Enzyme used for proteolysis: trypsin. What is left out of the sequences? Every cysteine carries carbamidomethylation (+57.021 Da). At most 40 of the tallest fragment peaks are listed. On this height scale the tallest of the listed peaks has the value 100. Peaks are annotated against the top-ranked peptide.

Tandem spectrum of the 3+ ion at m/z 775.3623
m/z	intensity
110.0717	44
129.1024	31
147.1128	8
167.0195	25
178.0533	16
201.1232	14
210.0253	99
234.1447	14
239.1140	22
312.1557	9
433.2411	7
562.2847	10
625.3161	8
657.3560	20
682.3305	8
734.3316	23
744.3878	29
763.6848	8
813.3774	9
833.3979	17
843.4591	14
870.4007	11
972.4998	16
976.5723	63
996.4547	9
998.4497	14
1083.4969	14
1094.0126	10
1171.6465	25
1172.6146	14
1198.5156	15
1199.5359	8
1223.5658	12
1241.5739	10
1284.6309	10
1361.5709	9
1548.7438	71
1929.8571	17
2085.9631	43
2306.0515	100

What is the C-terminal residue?
Lysine, written K.

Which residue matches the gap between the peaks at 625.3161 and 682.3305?
For a gap of 57.0144, the match is glycine (G), with residue mass 57.0215.

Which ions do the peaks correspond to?
147.1128	y1
234.1447	y2
433.2411	y4
562.2847	y5
734.3316	y7
833.3979	y8
996.4547	y9
1083.4969	y10
1198.5156	y11
1929.8571	y18
2085.9631	y20
1094.0126	y21 2+
239.1140	b2
625.3161	b6
682.3305	b7
813.3774	b8
870.4007	b9
998.4497	b10
1241.5739	b12
129.1024	y1-H2O
1223.5658	b12-H2O
110.0717	imm(H)

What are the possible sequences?
HTGVMVGMGQKDSYVGDEAQSK
Probability correct: 99%

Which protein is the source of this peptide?
Actin-1, putative (ACA1_219820, L8GT00), residues 40 to 61 (not unique: other genes encoding it, 5).

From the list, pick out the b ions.
b2, b6, b7, b8, b9, b10 and b12.